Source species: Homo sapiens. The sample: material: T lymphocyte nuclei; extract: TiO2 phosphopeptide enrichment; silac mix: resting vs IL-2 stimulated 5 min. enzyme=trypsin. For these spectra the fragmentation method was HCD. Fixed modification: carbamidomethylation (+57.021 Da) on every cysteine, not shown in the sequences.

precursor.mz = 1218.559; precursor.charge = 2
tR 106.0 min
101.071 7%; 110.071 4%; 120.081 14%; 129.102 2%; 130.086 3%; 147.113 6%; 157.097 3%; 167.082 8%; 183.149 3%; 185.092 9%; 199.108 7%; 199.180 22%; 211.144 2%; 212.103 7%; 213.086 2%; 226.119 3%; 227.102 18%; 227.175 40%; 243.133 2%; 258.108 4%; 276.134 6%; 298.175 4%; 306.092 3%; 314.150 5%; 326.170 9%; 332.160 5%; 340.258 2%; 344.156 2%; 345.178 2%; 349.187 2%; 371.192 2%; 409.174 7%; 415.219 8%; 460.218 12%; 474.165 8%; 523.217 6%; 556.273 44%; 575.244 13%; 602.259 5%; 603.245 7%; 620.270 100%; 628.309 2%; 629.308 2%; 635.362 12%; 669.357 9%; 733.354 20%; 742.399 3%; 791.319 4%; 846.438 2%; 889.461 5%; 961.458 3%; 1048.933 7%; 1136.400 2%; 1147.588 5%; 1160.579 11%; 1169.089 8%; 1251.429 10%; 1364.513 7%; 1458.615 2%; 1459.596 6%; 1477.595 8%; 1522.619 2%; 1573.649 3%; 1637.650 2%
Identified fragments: {"147.11": "y1 +K", "409.17": "y3 +M(+15.99)D", "523.22": "y4 +N", "620.27": "y5 +P", "733.35": "y6 +L", "846.44": "y7 +I", "961.46": "y8 +D", "1522.62": "y13", "1637.65": "y14 +D", "1048.93": "y18(2+)", "227.18": "b2 +IL", "340.26": "b3 +L", "129.10": "y1-H2O", "130.09": "y1-NH3", "345.18": "y3-CH4SO", "556.27": "y5-CH4SO", "602.26": "y5-H2O", "603.25": "y5-NH3", "669.36": "y6-CH4SO", "1458.62": "b13-NH3", "1573.65": "b14-NH3", "199.18": "a2", "157.10": "PS-CO internal", "167.08": "PS-H2O internal", "183.15": "LP-CO internal", "185.09": "PS internal", "211.14": "LP internal", "212.10": "PN internal", "276.13": "FQ internal", "298.18": "LPS internal", "314.15": "PSF-H2O internal", "332.16": "PSF internal", "460.22": "PSFQ internal", "474.17": "PNM(+15.99)D internal", "575.24": "PSFQD internal", "101.07": "immonium Q", "120.08": "immonium F"}
Peptide call: ILLPSFQDSEDDDDILPNM(+15.99)DK [secure, 99%]
Modifications: oxidation on M19; Monoisotopic mass: 2435.1050 Da; Protein match: Mis18-binding protein 1 (MIS18BP1, Q6P0N0); Protein's organism: Homo sapiens; Measured neutral mass: 2435.103 Da